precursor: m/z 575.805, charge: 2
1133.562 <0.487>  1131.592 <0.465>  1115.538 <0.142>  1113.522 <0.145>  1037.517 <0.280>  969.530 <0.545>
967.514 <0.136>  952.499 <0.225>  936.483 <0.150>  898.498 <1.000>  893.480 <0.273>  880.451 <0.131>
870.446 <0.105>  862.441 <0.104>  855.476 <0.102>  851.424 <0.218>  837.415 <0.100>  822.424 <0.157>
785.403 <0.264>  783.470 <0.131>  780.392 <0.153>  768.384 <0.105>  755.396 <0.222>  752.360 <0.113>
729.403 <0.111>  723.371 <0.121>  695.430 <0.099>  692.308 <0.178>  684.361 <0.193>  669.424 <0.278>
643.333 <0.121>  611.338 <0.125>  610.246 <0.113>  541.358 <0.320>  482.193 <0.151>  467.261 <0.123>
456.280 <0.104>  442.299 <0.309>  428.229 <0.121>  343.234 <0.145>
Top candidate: LTKVVQNDAY - 99%
Elemental formula: C51H83N13O17; Calculated mass: 1149.6030 Da; Share of listed intensity explained: 44%; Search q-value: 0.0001; From protein: Polymerase delta-interacting protein 3 (POLDIP3, Q9BY77); Organism: Homo sapiens; Measured neutral mass: 1149.595 Da; Residues whose order the peaks leave open: none
Ions assigned:
- b3, 343.234
- b4, 442.299
- y4, 482.193
- b5, 541.358
- y5, 610.246
- b6, 669.424
- b7, 783.470
- b8, 898.498
- y8, 936.483
- b9-17, 952.499
- b9, 969.530
- y9, 1037.517

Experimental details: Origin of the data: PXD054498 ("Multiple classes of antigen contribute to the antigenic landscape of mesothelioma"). Taxon: Homo sapiens. Recorded for this sample: material: pleural effusion cells; clinical group: epithelioid malignant pleural mesothelioma; extract: HLA class I peptides (W6/32 immunoprecipitation). Enzyme field: none; sample not digested. Instrument = Bruker Daltonics timsTOF series.